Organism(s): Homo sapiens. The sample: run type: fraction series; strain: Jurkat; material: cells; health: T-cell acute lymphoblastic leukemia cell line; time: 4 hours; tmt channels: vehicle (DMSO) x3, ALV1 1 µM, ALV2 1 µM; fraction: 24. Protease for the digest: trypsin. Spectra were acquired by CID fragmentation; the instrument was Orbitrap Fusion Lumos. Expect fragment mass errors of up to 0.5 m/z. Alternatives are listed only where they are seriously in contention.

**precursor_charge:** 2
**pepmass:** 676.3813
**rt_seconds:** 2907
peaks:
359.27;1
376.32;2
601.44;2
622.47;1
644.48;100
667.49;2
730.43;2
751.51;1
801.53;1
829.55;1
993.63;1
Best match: [TMT6plex]-ELEEVM[Oxidation]K[TMT6plex]
Probability correct: 90%
Precursor mass error: +0.7 ppm
Explained intensity: 9%
Backbone bonds with an ion: 4 of 6
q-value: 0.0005
Source protein: Splicing regulatory glutamine/lysine-rich protein 1 (SREK1, Q8WXA9)
Location: 158-164
Taxon: Homo sapiens
Precursor neutral mass: 1350.748 Da
Order not shown by the fragments: E1-E3
Peak annotations:
ion	m/z
y1	376.32
b3	601.44
y3	622.47
parent-H2O++	667.49
b4	730.43
b5	829.55